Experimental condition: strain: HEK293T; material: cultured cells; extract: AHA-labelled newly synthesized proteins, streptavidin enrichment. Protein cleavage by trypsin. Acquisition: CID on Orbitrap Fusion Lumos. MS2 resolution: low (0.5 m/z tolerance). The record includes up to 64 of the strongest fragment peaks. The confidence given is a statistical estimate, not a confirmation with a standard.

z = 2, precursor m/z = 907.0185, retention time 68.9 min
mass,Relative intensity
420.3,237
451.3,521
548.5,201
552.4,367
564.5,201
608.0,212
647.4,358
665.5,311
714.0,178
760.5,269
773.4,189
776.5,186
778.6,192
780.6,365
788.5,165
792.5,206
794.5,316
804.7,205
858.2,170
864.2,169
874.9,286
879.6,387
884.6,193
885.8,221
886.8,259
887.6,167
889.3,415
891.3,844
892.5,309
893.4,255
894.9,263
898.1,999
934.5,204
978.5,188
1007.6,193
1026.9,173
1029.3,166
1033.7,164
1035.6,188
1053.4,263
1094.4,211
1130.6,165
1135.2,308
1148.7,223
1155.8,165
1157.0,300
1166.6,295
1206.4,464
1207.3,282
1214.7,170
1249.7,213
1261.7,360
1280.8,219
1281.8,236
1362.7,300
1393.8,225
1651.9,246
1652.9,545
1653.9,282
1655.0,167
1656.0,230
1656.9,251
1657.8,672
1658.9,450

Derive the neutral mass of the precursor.
Multiplying (m/z − 1.00728) by 2 gives a neutral mass of 1812.022 Da.

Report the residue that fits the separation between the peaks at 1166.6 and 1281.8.
The residue mass of aspartate (D) is 115.0, which matches the gap of 115.2.

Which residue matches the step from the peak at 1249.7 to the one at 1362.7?
Subtraction gives 113.0, which matches the residue mass of leucine or isoleucine (L/I) (113.1).

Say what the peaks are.
451.3 [y1], 564.5 [y2], 647.4 [b3], 760.5 [b4], 780.6 [y4], 898.1 [parent-H2O(2+)], 1033.7 [b6], 1035.6 [y6-H2O], 1148.7 [y7-H2O], 1166.6 [y7], 1249.7 [b8], 1281.8 [y8], 1362.7 [b9]

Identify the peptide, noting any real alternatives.
(tmtpro)-NLDLSWSELK(tmtpro)
Probability: 99%

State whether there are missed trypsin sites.
No.